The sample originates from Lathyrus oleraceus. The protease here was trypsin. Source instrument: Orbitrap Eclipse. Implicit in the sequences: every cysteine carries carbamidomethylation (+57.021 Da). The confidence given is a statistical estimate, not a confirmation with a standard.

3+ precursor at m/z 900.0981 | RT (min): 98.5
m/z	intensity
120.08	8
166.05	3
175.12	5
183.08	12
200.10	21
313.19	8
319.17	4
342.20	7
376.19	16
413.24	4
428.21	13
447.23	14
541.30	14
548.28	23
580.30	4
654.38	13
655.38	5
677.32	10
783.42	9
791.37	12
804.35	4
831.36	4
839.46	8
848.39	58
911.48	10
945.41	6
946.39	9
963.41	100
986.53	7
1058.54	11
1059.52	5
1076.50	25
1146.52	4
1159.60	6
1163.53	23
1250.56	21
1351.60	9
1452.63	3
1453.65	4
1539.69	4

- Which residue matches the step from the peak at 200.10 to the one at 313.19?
  The separation is 113.09, consistent with leucine or isoleucine (L/I) at residue mass 113.08.

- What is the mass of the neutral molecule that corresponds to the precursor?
  The expression (m/z − 1.00728) × 3 evaluates to 2697.272 Da.

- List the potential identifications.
  AQLDLLEQFTSTTSSIN(deam)GNETAGGSR
P(correct): 99%

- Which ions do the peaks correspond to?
  175.12 y1 +R | 319.17 y3 +GS | 376.19 y4 +G | 447.23 y5 +A | 548.28 y6 +T | 677.32 y7 +E | 791.37 y8 +N | 848.39 y9 +G | 963.41 y10 +N(deam) | 1076.50 y11 +I | 1163.53 y12 +S | 1250.56 y13 +S | 1351.60 y14 +T | 1539.69 y16 +ST | 200.10 b2 +AQ | 313.19 b3 +L | 428.21 b4 +D | 541.30 b5 +L | 654.38 b6 +L | 783.42 b7 +E | 911.48 b8 +Q | 1159.60 b10 +FT | 831.36 y9-17 | 945.41 y10-18 | 946.39 y10-17 | 183.08 b2-17 | 342.20 LDL internal | 120.08 imm(F)

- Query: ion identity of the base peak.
  At m/z 963.41: y10, corresponding to the last 10 residues (NGNETAGGSR), charge 1+.

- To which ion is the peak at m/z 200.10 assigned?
  m/z 200.10 corresponds to b2, i.e. the first 2 residues (AQ), charge 1+.

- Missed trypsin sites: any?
  Missed sites: 0.

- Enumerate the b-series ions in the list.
  b2, b3, b4, b5, b6, b7, b8 and b10.